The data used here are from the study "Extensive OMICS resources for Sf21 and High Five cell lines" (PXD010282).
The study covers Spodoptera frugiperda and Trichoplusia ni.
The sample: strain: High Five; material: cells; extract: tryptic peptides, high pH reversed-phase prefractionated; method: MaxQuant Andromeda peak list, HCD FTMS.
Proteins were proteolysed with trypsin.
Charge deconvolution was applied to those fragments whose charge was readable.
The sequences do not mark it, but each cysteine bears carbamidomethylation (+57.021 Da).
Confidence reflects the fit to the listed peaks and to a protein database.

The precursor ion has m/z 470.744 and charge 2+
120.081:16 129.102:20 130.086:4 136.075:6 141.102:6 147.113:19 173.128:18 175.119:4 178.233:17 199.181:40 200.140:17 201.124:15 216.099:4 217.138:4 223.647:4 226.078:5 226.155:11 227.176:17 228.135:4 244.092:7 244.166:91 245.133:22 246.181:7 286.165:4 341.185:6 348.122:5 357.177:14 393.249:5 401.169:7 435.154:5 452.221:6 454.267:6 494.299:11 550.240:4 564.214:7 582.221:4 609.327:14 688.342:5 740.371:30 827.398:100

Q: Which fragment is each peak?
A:
  147.113 y1
  246.181 y2
  393.249 y3
  494.299 y4
  609.327 y5
  740.371 y6
  827.398 y7
  201.124 b2
  129.102 y1-H2O
  130.086 y1-NH3
  173.128 a2
  348.122 int(MDT)
  435.154 int(SMDT)
  120.081 immonium F

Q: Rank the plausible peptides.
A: ISMDTFVK - secure